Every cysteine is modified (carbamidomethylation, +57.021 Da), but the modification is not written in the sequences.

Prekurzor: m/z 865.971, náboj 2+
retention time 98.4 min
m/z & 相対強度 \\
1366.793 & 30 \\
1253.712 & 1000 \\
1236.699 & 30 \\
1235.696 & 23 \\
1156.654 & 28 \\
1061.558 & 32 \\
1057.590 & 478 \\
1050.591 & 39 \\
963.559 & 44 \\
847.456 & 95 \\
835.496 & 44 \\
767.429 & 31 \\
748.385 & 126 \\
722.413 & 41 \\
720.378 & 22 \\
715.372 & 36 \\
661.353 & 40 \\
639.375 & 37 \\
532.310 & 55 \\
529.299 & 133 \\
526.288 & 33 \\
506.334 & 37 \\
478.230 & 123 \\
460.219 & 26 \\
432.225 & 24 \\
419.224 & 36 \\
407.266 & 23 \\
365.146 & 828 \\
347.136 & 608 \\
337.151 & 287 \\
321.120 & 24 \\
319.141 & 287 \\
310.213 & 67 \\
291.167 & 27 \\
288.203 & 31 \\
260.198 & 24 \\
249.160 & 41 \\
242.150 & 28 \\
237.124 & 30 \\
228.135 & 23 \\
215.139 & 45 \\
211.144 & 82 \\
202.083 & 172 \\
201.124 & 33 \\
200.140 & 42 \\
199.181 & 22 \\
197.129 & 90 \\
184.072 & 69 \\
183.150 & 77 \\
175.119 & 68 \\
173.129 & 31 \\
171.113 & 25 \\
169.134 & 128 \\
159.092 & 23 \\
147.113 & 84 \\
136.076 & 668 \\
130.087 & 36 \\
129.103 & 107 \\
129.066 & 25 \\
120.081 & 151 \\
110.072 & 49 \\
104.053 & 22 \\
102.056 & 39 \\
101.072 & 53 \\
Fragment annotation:
m/z 147.113: y1 +K
m/z 291.167: y3 +SG
m/z 419.224: y4 +Q
m/z 532.310: y5 +L
m/z 661.353: y6 +E
m/z 748.385: y7 +S
m/z 847.456: y8 +V
m/z 1057.590: y10 +PI
m/z 529.299: y10++
m/z 1156.654: y11 +V
m/z 1253.712: y12 +P
m/z 1366.793: y13 +I
m/z 202.083: b2 +[Carbamyl]-GT
m/z 365.146: b3 +Y
m/z 478.230: b4 +I
m/z 129.103: y1-H2O
m/z 130.087: y1-NH3
m/z 1235.696: y12-H2O
m/z 184.072: b2-H2O
m/z 347.136: b3-H2O
m/z 460.219: b4-H2O
m/z 337.151: a3
m/z 169.134: int(PV-CO)
m/z 183.150: int(IP-CO)
m/z 197.129: int(PV)
m/z 211.144: int(IP)
m/z 242.150: int(LQ)
m/z 310.213: int(IPV)
m/z 407.266: int(IPVP)
m/z 506.334: int(PVPIV)
m/z 526.288: int(PIVSE)
m/z 639.375: int(PIVSEL)
m/z 101.072: imm. Q
m/z 102.056: imm. E
m/z 136.076: imm. Y
m/z 1236.699: y12-H2O isotope
Sequences that fit:
* [Carbamyl]-GTYIPVPIVSELQSGK	0.99
Theoretical neutral mass: 1729.9251 Da | Share of listed intensity explained: 82% | Cleavages seen: 12 of 15 | Protein: Coagulation factor XIII A chain (F13A1, P00488) | Protein positions: 115-130 | Species: Homo sapiens | Measured neutral mass: 1729.927 Da | Order not shown by the fragments: G1-T2, P7-I8, S14-G15

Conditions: Material from Homo sapiens was analysed. Conditions of this sample: material: bladder tissue; method: LC-MS/MS, Q Exactive HF. Digest: trypsin. MS/MS fragmentation: HCD.